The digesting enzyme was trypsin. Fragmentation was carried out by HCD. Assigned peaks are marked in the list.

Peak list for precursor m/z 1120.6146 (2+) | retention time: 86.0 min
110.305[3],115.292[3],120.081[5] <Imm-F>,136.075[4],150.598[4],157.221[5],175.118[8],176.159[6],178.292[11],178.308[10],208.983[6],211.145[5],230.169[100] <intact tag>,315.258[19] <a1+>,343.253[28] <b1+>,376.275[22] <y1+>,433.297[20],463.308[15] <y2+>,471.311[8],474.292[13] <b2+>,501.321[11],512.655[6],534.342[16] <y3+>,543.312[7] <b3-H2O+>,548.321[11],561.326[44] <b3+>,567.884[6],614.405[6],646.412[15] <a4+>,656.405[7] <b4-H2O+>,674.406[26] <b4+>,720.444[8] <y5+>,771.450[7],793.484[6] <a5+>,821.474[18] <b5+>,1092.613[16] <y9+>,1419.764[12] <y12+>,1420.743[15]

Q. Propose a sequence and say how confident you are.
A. [+229.1629]-LMSIFPTEPSTSSVASK[+229.1629], confident

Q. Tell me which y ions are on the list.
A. y1, y2, y3, y5, y9 and y12.